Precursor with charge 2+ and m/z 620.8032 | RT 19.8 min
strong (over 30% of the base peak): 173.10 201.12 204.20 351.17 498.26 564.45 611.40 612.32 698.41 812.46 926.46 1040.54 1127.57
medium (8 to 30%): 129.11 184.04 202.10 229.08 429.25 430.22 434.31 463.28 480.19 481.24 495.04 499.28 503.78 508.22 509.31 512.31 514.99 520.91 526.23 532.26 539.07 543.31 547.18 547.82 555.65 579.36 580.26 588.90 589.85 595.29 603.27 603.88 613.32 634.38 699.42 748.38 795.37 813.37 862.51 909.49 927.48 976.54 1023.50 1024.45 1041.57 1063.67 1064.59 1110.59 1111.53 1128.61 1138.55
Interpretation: ISNNNSIFM(+15.99)GK
Estimated probability: 99%
Modified residues: oxidation on M9 | Elemental formula: C52H85N15O18S | Theoretical neutral mass: 1239.5918 Da | Precursor mass error: +0.1 ppm | Cleavages seen: 9 of 10 | Source protein: 2-isopropylmalate synthase (leuA, B8I1T7) | Taxon: Ruminiclostridium cellulolyticum | Precursor neutral mass: 1239.592 Da
Fragment matches: y1-H2O+ 129.11, a2+ 173.10, b2+ 201.12, y2+ 204.20, y3+ 351.17, b4+ 429.25, y4-H2O+ 480.19, y4+ 498.26, y4+ iso1 499.28, y9++ 520.91, b5-NH3+ 526.23, b5+ 543.31, y10++ 564.45, y5+ 611.40, y6+ 698.41, y6+ iso1 699.42, y7+ 812.46, y7+ iso1 813.37, a8+ 862.51, y8-NH3+ 909.49, y8+ 926.46, y8+ iso1 927.48, y9-NH3+ 1023.50, y9+ 1040.54, y9+ iso1 1041.57, y10+ 1127.57, y10+ iso1 1128.61

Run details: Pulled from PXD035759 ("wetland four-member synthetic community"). Sample details: organism: Ruminiclostridium cellulolyticum + Desulfovibrio vulgaris + Methanospirillum hungatei + Methanosaeta concilii; strain: H10 + Hildenborough + JF-1 + GP6; material: cells (quad-culture cell pellet); medium: modified VM medium with 10 g/L cellulose. Proteins were subjected to digestion with trypsin. Instrument used: LTQ Orbitrap Elite. Fragmentation used: HCD. Fragment m/z values are accurate only to about 0.5.